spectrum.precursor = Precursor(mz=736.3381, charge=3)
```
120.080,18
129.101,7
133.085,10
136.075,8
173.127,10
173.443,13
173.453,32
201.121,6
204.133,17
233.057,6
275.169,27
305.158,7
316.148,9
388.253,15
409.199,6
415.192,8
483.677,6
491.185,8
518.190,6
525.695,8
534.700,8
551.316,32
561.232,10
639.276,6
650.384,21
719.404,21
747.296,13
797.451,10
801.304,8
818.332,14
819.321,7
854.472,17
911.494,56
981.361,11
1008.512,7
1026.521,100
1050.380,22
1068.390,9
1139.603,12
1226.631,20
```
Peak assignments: 204.133: y2 +GK; 275.169: y3 +A; 388.253: y4 +I; 551.316: y5 +Y; 650.384: y6 +V; 797.451: y7 +F; 854.472: y8 +G; 911.494: y9 +G; 1026.521: y10 +D; 1139.603: y11 +L; 1226.631: y12 +S; 561.232: b5; 747.296: b7 +AD; 818.332: b8 +A; 981.361: b9 +M[Dioxidation]; 1068.390: b10 +S; 129.101: y1-H2O; 1008.512: y10-H2O; 801.304: b8-NH3; 1050.380: b10-H2O; 173.127: internal-SL-CO; 201.121: internal-SL; 316.148: internal-SLD; 120.080: immonium F; 136.075: immonium Y
Candidates: {"IM[Oxidation]NGEADAM[Dioxidation]SLDGGFVYIAGK": 0.90}
Mods: oxidation on M2 and dioxidation on M9; Chemical formula: C94H147N23O34S2; Theoretical neutral mass: 2205.9922 Da; Precursor mass error: +0.1 ppm; Cleavages seen: 14 of 20; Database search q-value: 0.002; From protein: Serotransferrin (TF, P02787); Location: 400-420; Precursor neutral mass: 2205.992 Da; Order not shown by the fragments: I1-E5, A6-D7, G20-K21

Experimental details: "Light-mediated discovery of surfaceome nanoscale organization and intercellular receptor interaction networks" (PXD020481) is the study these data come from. Sample details: organism: Homo sapiens; material: purified holo-transferrin coupled to thiorhodamine singlet oxygen generator; biocytin-hydrazide: 5 mM; method: nanoLC reversed phase C18, Orbitrap Fusion Lumos, data-dependent acquisition. The digest was prepared with trypsin. Fragment ions were generated by HCD.